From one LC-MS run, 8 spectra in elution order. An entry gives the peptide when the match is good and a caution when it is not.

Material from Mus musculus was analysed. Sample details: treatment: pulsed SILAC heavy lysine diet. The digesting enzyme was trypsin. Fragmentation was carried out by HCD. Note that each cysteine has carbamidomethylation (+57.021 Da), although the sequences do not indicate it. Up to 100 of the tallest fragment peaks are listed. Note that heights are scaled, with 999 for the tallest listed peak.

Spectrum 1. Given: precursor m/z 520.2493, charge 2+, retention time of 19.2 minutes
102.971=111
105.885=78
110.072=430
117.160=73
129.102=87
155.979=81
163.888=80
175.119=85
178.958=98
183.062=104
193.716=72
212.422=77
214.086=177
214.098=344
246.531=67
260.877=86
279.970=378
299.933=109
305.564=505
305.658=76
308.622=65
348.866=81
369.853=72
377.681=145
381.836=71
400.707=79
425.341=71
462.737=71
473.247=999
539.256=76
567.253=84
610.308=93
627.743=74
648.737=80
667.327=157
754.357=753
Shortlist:
1. DGISGHP[+15.9949]GQR: 0.70
Observed mass: 1038.484 Da
Interpreted peaks: imm H 110.072; y_1 175.119; y_5^2+ 305.658; y_7^2+ 377.681; y_9^2+ 462.737; y_4 473.247; a_6 539.256; b_6 567.253; y_5 610.308; y_6 667.327; y_7 754.357

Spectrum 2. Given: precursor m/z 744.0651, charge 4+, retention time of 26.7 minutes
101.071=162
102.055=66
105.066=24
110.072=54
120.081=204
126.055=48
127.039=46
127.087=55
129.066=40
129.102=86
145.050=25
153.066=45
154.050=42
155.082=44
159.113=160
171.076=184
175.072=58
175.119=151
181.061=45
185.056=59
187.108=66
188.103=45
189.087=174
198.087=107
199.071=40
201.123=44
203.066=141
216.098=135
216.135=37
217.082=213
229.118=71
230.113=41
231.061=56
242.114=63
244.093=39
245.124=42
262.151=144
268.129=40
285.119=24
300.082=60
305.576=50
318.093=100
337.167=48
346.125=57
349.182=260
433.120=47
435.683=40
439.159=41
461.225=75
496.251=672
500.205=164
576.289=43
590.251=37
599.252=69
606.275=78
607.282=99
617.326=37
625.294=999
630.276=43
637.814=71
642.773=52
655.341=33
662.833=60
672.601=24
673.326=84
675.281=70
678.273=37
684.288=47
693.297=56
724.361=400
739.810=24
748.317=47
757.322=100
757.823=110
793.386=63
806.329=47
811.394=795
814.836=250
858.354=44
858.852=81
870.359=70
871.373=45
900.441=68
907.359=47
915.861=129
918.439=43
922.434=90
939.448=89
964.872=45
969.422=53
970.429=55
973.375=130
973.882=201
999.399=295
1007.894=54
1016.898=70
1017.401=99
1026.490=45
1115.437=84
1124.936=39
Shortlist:
1. SEESKGDHEPTSTQDSDDSQSVEFSSR as its M+2 isotope: 0.99
Calculated monoisotopic mass: 2970.2235 Da; Backbone bonds with an ion: 20 of 26; Observed mass: 2972.231 Da (M+2 peak)
Interpreted peaks: imm Q 101.071; imm E 102.055; imm H 110.072; imm F 120.081; int SV-CO 159.113; int SS 175.072; y_1 175.119; int DS-H2O 185.056; int SV 187.108; int SQ-CO 188.103; a_2 189.087; int SQ-H2O 198.087; b_2-H2O 199.071; int VE-CO 201.123; int DS 203.066; int SQ 216.098; int SK 216.135; b_2 217.082; int VE 229.118; int TQ 230.113; int DD 231.061; int QD 244.093; y_2-NH3 245.124; y_2 262.151; int DSD-H2O 300.082; int DSD 318.093; b_3 346.125; y_3 349.182; int DSDD 433.120; b_8^2+ 435.683; int GDHE 439.159; y_8-H2O^2+ 461.225; y_4 496.251; b_9^2+ 500.205; b_11-H2O^2+ 590.251; b_11^2+ 599.252; y_5-H2O 607.282; y_5 625.294; int PTSTQD 630.276; b_12^2+ 642.773; b_19^3+ 678.273; b_13-H2O^2+ 684.288; b_13^2+ 693.297; y_6 724.361; b_14-H2O^2+ 748.317; b_14^2+ 757.322; b_14^2+ iso1 757.823; y_7-H2O 793.386; b_15-NH3^2+ 806.329; y_7 811.394; b_15^2+ 814.836; b_16^2+ 858.354; b_16^2+ iso1 858.852; b_8 870.359; b_17-NH3^2+ 907.359; b_17^2+ 915.861; y_8-NH3 922.434; y_8 939.448; b_18-NH3^2+ 964.872; b_18^2+ 973.375; b_18^2+ iso1 973.882; b_9 999.399; b_19-H2O^2+ 1007.894; b_19^2+ 1016.898; b_19^2+ iso1 1017.401; y_9 1026.490; b_21-H2O^2+ 1115.437

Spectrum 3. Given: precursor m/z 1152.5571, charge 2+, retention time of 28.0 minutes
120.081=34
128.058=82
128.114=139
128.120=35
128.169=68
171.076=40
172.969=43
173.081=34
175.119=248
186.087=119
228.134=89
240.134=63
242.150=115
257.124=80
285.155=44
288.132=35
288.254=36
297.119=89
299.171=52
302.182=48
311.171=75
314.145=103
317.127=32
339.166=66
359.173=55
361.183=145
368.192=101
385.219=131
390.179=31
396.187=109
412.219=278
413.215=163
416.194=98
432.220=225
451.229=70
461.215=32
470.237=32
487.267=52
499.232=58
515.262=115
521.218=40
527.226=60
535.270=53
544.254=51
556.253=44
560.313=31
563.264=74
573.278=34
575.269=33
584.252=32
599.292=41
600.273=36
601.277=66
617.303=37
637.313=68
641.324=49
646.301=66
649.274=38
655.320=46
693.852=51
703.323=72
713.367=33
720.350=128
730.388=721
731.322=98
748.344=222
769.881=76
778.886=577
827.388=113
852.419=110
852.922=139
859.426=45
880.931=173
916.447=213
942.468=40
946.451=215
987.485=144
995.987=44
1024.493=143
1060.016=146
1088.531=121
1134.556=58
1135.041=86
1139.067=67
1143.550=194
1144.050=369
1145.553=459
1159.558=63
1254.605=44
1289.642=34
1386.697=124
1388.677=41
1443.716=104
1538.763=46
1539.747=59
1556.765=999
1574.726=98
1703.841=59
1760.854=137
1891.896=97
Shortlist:
1. GQAGVMGFP[+15.9949]GP[+15.9949]KGTAGEP[+15.9949]GKAGER: 0.75
Observed mass: 2303.100 Da
Interpreted peaks: imm F 120.081; int P[+15.9949]G 171.076; y_1 175.119; b_2 186.087; int AGV 228.134; int P[+15.9949]K 242.150; b_3 257.124; b_4-NH3 297.119; int GP[+15.9949]K 299.171; b_4 314.145; int AGVM 359.173; y_3 361.183; a_5 385.219; b_5-NH3 396.187; int P[+15.9949]GP[+15.9949]K 412.219; b_5 413.215; y_4 432.220; b_6-NH3 527.226; b_6 544.254; y_5 560.313; y_12^2+ 573.278; b_7-NH3 584.252; b_13-NH3^2+ 600.273; b_7 601.277; y_14^2+ 693.852; a_8 720.350; y_7 730.388; b_8-NH3 731.322; b_8 748.344; y_16-H2O^2+ 769.881; y_16^2+ 778.886; y_17^2+ 852.419; y_17^2+ iso1 852.922; y_8 859.426; y_18^2+ 880.931; y_9 916.447; y_19^2+ 946.451; y_10 987.485; y_20^2+ 995.987; y_21^2+ 1024.493; y_22^2+ 1060.016; y_11 1088.531; prec-H2O^2+ 1143.550; prec-NH3^2+ 1144.050; y_12 1145.553; b_12 1159.558; y_14 1386.697; y_15 1443.716; y_16-H2O 1538.763; y_16-NH3 1539.747; y_16 1556.765; b_17 1574.726; y_17 1703.841; y_18 1760.854; y_19 1891.896

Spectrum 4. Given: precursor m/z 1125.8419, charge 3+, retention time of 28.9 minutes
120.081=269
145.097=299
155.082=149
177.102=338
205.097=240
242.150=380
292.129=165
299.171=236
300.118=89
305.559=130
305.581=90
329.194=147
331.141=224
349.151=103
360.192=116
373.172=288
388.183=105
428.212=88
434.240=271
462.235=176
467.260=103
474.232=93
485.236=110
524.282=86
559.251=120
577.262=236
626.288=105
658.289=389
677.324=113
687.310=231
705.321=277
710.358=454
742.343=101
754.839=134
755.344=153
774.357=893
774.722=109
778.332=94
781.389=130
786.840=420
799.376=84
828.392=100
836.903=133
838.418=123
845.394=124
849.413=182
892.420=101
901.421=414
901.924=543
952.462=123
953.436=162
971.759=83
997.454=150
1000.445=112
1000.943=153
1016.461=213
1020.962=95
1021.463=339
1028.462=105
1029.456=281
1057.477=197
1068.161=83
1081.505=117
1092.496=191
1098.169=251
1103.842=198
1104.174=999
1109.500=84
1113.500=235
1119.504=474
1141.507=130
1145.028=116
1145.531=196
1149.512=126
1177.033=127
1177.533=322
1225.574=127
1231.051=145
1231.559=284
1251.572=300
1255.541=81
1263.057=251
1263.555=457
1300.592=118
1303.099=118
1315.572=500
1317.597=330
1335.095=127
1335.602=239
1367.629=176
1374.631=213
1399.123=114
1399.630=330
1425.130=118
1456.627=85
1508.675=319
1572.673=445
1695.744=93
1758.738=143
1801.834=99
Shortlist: unidentified
Observed mass: 3374.504 Da

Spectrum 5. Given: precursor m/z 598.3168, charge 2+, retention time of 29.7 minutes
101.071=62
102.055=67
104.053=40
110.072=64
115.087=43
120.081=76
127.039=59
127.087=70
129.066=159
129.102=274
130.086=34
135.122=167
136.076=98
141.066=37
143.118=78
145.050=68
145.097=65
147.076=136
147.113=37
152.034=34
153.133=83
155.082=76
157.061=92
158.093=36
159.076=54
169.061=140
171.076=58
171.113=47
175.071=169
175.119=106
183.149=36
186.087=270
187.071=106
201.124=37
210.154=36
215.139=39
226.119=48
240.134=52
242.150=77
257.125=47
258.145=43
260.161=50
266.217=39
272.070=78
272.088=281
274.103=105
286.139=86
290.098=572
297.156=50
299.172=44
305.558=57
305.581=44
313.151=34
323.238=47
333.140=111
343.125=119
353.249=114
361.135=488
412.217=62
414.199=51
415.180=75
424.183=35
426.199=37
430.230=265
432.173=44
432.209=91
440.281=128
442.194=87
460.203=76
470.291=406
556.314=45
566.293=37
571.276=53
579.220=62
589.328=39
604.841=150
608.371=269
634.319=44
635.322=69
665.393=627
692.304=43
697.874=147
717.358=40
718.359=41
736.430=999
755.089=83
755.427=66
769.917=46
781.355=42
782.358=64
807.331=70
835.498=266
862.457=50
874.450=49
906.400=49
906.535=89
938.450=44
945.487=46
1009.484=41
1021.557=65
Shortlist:
1. SSDAVAGPASSLK[+6.0201]: 0.99
Calculated monoisotopic mass: 1194.6188 Da; Backbone bonds with an ion: 10 of 12; Observed mass: 1194.619 Da
Interpreted peaks: int AG-CO 101.071; int GP-CO 127.087; int AG 129.066; y_1-H2O 135.122; int AS-H2O 141.066; int AV-CO 143.118; a_2 147.076; y_1 153.133; int GP 155.082; b_2-H2O 157.061; int AS 159.076; int AV 171.113; b_2 175.071; int DA 187.071; int SL 201.124; int AGP 226.119; int AVA 242.150; y_2 266.217; b_3-H2O 272.088; int SDA 274.103; int DAV 286.139; b_3 290.098; int AGPA 297.156; int AVAG 299.172; int GPAS 313.151; a_4 333.140; b_4-H2O 343.125; y_3 353.249; b_4 361.135; a_5 432.209; y_4 440.281; b_5-H2O 442.194; b_5 460.203; y_6 608.371; y_7 665.393; y_8 736.430; y_9 835.498; y_10 906.535; y_11 1021.557

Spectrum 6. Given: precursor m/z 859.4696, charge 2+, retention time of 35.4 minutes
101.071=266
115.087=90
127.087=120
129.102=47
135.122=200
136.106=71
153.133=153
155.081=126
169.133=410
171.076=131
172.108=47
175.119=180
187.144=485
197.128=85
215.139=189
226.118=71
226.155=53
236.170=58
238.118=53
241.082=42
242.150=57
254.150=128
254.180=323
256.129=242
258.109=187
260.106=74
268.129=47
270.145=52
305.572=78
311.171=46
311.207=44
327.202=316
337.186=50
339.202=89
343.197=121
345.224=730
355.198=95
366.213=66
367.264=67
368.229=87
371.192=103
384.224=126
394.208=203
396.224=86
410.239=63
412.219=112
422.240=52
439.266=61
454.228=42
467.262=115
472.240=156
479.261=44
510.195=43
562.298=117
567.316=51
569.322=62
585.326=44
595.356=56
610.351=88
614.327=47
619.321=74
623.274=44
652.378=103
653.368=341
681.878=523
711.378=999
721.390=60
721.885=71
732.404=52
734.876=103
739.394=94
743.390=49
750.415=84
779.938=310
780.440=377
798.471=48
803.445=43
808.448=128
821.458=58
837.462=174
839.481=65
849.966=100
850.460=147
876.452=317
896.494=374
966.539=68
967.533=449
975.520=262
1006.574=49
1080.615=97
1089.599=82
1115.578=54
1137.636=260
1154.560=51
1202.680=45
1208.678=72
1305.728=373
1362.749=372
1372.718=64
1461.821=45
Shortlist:
1. TGPVGPAGLAGKPGPDGLR as its M+1 isotope: 0.90
Calculated monoisotopic mass: 1715.9319 Da; Backbone bonds with an ion: 15 of 18; Observed mass: 1716.925 Da (M+1 peak)
Interpreted peaks: int GP-CO 127.087; int GP 155.081; int PV-CO 169.133; y_1 175.119; int PV 197.128; int GPA 226.118; int KP 226.155; b_3-H2O 238.118; int AGL 242.150; int GPV 254.150; b_3 256.129; int GPVG 311.171; a_4 327.202; b_4-H2O 337.186; int PAGL 339.202; y_3 345.224; b_4 355.198; a_5 384.224; b_5-H2O 394.208; int PAGLA 410.239; b_5 412.219; int PVGPA 422.240; int PAGLAG 467.262; int PVGPAG 479.261; b_7-H2O 562.298; y_12^2+ 569.322; y_6 614.327; b_8-H2O 619.321; y_14^2+ 653.368; y_15^2+ 681.878; y_7 711.378; b_9-H2O 732.404; b_9 750.415; y_17^2+ 779.938; y_17^2+ iso1 780.440; b_10-H2O 803.445; y_18^2+ 808.448; b_10 821.458; y_8 839.481; prec-H2O^2+ 849.966; prec-NH3^2+ 850.460; y_9 896.494; y_10 967.533; b_12 1006.574; y_11 1080.615; y_12 1137.636; y_13 1208.678; y_14 1305.728; y_15 1362.749; b_16 1372.718; y_16 1461.821

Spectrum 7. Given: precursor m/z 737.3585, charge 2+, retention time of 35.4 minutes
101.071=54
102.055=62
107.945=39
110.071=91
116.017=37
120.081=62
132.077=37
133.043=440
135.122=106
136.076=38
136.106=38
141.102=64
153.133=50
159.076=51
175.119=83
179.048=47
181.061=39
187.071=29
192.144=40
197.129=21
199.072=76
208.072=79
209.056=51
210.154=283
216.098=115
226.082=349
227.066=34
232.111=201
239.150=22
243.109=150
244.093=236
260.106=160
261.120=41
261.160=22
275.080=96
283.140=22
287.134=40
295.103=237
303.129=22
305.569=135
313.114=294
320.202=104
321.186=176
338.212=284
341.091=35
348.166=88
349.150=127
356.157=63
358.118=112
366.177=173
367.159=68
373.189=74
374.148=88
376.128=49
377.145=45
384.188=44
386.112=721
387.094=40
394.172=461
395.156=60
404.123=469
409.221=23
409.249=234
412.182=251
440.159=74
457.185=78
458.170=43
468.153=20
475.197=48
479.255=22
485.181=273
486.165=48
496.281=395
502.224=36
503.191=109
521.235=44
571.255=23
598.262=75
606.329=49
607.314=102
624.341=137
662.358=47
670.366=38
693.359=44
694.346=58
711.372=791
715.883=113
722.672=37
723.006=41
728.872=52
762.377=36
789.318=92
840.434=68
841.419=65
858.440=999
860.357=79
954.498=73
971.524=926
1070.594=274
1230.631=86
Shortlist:
1. ENCVLFSQSAQGK[+6.0201]: 0.99
Calculated monoisotopic mass: 1472.7025 Da; Backbone bonds with an ion: 11 of 12; Observed mass: 1472.702 Da
Interpreted peaks: imm Q 101.071; a_1 102.055; imm F 120.081; imm C(cam) 133.043; y_1-H2O 135.122; y_1-NH3 136.106; y_1 153.133; int SA 159.076; y_2-H2O 192.144; y_2 210.154; a_2 216.098; b_2-H2O 226.082; b_2-NH3 227.066; int CV-CO 232.111; b_2 244.093; int CV 260.106; int LF 261.160; int NC 275.080; int QSA 287.134; int SQS 303.129; y_3-H2O 320.202; y_3-NH3 321.186; y_3 338.212; int CVL 373.189; int NCV 374.148; a_3 376.128; b_3-H2O 386.112; b_3-NH3 387.094; b_3 404.123; y_4 409.249; a_4 475.197; y_5-NH3 479.255; b_4-H2O 485.181; b_4-NH3 486.165; y_5 496.281; b_4 503.191; b_5-H2O 598.262; y_6-H2O 606.329; y_6-NH3 607.314; y_6 624.341; y_7-H2O 693.359; y_7-NH3 694.346; y_7 711.372; y_8-H2O 840.434; y_8-NH3 841.419; y_8 858.440; y_9-NH3 954.498; y_9 971.524; y_10 1070.594; y_11 1230.631

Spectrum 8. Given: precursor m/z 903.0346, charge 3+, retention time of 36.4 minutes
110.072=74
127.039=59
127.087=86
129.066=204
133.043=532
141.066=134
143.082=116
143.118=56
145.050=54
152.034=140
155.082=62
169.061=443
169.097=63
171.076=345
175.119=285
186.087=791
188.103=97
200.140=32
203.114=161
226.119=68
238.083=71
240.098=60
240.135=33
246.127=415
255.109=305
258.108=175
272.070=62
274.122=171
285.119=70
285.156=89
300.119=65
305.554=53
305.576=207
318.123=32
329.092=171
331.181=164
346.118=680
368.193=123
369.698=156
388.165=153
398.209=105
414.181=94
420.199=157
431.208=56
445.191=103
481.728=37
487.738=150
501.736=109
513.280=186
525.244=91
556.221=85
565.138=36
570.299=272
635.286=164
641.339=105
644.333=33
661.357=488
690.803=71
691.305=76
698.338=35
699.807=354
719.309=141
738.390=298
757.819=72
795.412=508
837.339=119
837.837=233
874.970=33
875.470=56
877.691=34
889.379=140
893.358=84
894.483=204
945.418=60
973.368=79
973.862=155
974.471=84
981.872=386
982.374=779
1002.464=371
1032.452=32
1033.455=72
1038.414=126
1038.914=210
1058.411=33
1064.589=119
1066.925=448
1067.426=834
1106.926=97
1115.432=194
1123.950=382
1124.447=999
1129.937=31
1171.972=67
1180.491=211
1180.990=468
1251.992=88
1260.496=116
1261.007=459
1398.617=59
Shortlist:
1. GQCLNGLCECDEGYSGEDCGIRR as its M+2 isotope: 0.95
Calculated monoisotopic mass: 2704.0734 Da; Backbone bonds with an ion: 13 of 22; Observed mass: 2706.082 Da (M+2 peak)
Interpreted peaks: imm C(cam) 133.043; b_2-NH3 169.061; y_1 175.119; b_2 186.087; int LNG 285.156; a_3 318.123; b_3-NH3 329.092; y_5^2+ 331.181; b_3 346.118; int CLN 388.165; y_8^2+ 481.728; y_9^2+ 525.244; b_5-NH3 556.221; int CECD 565.138; y_11^2+ 635.286; y_5-NH3 644.333; y_5 661.357; y_12-H2O^2+ 690.803; y_12-H2O^2+ iso1 691.305; y_12^2+ 699.807; y_14^2+ 837.339; y_14^2+ iso1 837.837; y_8-NH3 945.418; y_16-NH3^2+ 973.368; y_16-NH3^2+ iso1 973.862; y_16^2+ 981.872; y_16^2+ iso1 982.374; y_9-NH3 1032.452; y_9-NH3 iso1 1033.455; y_17^2+ 1038.414; y_17^2+ iso1 1038.914; y_18-NH3^2+ 1058.411; y_18^2+ 1066.925; y_18^2+ iso1 1067.426; y_19-NH3^2+ 1115.432; y_19^2+ 1123.950; y_19^2+ iso1 1124.447; y_20-NH3^2+ 1171.972; y_20^2+ 1180.491; y_20^2+ iso1 1180.990; y_21-NH3^2+ 1251.992; y_21^2+ 1260.496; y_21^2+ iso1 1261.007; y_12 1398.617